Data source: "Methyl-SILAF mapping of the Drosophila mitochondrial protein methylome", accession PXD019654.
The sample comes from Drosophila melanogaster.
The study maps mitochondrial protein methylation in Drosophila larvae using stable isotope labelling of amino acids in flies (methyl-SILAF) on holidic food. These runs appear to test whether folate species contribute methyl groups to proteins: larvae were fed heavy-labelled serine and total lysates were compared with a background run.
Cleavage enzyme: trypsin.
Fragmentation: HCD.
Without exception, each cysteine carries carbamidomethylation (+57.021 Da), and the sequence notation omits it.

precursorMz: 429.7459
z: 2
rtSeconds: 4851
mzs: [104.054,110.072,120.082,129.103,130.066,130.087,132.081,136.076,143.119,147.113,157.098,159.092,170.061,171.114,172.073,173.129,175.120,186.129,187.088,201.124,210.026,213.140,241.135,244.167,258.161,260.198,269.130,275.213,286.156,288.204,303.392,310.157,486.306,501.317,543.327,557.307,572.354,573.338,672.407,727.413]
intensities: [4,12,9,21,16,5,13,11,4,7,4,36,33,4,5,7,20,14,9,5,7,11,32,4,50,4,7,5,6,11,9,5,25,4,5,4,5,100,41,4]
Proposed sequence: WVSPTLR
Reliability: almost certain, 99%
Elemental formula: C40H63N11O10; Calculated monoisotopic mass: 857.4759 Da; Precursor mass error: +1.5 ppm; Matched intensity: 50%; Organism: Drosophila melanogaster; Neutral mass: 857.477 Da; Residues whose order the peaks leave open: P4-T5
Peak identities:
- y5, 573.34
- a2, 258.16
- y6, 672.41
- immonium W, 159.09
- y4, 486.31
- y1, 175.12
- y2, 288.20
- b2, 286.16